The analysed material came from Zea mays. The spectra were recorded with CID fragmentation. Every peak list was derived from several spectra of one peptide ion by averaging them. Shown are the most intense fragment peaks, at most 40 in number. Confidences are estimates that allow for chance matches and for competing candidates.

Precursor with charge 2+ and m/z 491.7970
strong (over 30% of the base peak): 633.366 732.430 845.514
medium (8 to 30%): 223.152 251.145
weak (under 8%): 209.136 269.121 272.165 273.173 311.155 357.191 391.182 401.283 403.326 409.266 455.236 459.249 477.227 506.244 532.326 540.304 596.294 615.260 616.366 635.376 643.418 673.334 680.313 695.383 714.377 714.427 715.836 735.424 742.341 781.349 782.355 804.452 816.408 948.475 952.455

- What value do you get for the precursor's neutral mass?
  Neutral mass = 2 × (m/z − 1.00728) = 981.579 Da.

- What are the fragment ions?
  223.152 is a2, 251.145 is b2, 401.283 is y3, 532.326 is y4, 633.366 is y5, 695.383 is b6, 714.427 is y6-H2O, 732.430 is y6, 845.514 is y7

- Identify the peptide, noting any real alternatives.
  HLVTMLLR - confident

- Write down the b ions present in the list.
  b2 and b6.

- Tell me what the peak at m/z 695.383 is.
  The ion b6 accounts for m/z 695.383: the first 6 residues (HLVTML), charge 1+.

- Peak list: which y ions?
  y3, y4, y5, y6 and y7.